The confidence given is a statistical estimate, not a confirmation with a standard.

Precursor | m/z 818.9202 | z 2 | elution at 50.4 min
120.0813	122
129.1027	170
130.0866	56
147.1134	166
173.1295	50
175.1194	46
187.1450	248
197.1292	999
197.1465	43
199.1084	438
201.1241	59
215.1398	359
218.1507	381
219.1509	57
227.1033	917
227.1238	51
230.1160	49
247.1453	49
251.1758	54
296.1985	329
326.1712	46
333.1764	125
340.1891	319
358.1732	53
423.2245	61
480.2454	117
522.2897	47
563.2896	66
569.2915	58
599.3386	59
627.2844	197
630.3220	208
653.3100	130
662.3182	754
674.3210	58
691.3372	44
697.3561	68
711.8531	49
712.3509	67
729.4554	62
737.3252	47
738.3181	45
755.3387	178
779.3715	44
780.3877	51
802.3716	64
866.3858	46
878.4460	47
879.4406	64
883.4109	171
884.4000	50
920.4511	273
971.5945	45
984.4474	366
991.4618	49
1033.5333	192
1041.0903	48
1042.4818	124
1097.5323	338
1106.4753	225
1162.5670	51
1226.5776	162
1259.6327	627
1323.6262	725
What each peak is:
147.1134  y1
218.1507  y2
333.1764  y3
480.2454  y4
627.2844  y5
755.3387  y6
984.4474  y8
1097.5323  y9
1226.5776  y10
1323.6262  y11
662.3182  y11(2+)
711.8531  y12(2+)
215.1398  b2
129.1027  y1-H2O
130.0866  y1-NH3
201.1241  y2-NH3
737.3252  y6-H2O
738.3181  y6-NH3
920.4511  y8-CH4SO
1033.5333  y9-CH4SO
1259.6327  y11-CH4SO
630.3220  y11-CH4SO(2+)
653.3100  y11-H2O(2+)
197.1292  b2-H2O
296.1985  b3-H2O
522.2897  b5-H2O
187.1450  a2
199.1084  internal-PE-CO
227.1033  internal-PE
230.1160  internal-TQ
326.1712  internal-VPE
340.1891  internal-PEL
358.1732  internal-TQQ
569.2915  internal-PELTQ
697.3561  internal-PELTQQ
120.0813  imm(F)
712.3509  y12(2+) M+1
Candidate: ITVPELTQQM(ox)FDAK (confidence 99%)
Mods: oxidation on M10; Error: +4.9 ppm; Matched intensity: 84%; From protein: Tubulin beta chain (tubB, P32256); Taxon: Dictyostelium discoideum; Precursor neutral mass: 1635.826 Da; Order taken from the database: I1-T2, T7-Q8

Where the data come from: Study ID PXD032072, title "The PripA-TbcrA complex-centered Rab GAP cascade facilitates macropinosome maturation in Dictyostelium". organism=Dictyostelium discoideum. The digest was prepared with trypsin. Note that the data were acquired on Q Exactive with HCD fragmentation.